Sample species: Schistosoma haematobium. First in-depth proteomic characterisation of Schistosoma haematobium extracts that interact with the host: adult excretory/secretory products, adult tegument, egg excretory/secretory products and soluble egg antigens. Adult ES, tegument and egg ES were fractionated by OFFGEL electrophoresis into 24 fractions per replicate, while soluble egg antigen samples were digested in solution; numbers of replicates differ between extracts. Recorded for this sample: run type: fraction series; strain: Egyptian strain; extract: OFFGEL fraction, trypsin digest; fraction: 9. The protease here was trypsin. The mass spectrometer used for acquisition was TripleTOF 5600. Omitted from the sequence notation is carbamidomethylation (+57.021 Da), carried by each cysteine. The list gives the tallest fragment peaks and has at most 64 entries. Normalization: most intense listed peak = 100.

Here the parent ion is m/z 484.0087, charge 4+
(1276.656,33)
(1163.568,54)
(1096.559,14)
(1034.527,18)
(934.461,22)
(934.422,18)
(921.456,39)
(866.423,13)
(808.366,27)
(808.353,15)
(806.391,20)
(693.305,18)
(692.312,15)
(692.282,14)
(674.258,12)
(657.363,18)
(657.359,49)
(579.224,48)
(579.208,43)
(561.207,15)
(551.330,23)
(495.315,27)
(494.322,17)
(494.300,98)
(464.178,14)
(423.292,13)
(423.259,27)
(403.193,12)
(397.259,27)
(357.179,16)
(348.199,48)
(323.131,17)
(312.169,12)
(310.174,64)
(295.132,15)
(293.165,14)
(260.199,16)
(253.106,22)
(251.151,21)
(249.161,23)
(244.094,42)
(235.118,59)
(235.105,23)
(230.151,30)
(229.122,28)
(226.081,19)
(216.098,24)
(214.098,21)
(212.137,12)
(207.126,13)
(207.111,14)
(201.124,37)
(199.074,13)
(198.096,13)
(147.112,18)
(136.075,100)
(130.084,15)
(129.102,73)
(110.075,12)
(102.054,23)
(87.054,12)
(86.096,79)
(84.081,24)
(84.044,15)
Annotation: 147.112 y1 +K, 310.174 y2 +Y, 423.259 y3 +L, 212.137 y3 2+, 494.300 y4 +A, 657.359 y5 +Y, 230.151 b2 +TK, 808.353 b7, 921.456 b8 +L, 1034.527 b9 +L, 1163.568 b10 +E, 1276.656 b11 +L, 129.102 y1-H2O, 84.044 immonium E-H2O, 84.081 immonium K-NH3, 86.096 immonium L/I, 87.054 immonium N, 102.054 immonium E, 136.075 immonium Y
Assignment: TKPNDHDLLELYALYK [very strong, 99%]
Modified residues: none
Formula: C89H137N21O27
Theoretical neutral mass: 1931.9993 Da
Precursor error: +3.3 ppm
Backbone bonds with an ion: 10 of 15
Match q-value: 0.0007
Measured neutral mass: 1932.006 Da